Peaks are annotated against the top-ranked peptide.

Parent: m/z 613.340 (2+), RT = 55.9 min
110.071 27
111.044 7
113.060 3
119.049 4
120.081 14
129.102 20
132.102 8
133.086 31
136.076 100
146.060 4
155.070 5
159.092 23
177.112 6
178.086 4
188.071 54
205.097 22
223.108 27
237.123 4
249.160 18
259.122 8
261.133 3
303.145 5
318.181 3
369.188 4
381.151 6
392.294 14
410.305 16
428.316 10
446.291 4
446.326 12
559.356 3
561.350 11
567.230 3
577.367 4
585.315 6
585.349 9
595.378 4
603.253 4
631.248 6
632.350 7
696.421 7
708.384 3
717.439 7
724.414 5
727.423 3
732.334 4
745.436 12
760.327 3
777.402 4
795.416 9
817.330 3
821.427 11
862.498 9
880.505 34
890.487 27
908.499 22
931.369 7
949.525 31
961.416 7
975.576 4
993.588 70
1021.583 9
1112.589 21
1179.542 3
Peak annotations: 205.10 [y1+], 318.18 [y2+], 821.43 [y6+], 949.53 [y7+], 1112.59 [y8+], 561.35 [b4+], 724.41 [b5+], 908.50 [b7+], 1021.58 [b8+], 890.49 [b7-H2O+], 249.16 [a2+], 696.42 [a5+], 880.51 [a7+], 993.59 [a8+], 136.08 [Y immonium], 159.09 [W immonium]
Call: LYKRYPSLW [0.99]
Molecular formula: C61H88N14O13
Explained intensity: 49%
Bonds covered: 7 of 8
Protein: SWI/SNF-related matrix-associated actin-dependent regulator of chromatin subfamily B member 1 (SMARCB1, Q12824)
Location: 43-51
Taxon: Homo sapiens
Residues the ladder does not order: P6-S7

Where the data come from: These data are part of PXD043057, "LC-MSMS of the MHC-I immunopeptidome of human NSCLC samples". The sample originates from Homo sapiens. Sample conditions: material: lung tumor tissue; clinical group: non-small cell lung carcinoma; extract: MHC class I immunoprecipitation (W6/32), eluted peptides. The experiment did not involve protease digestion of the sample. The instrument was orbitrap.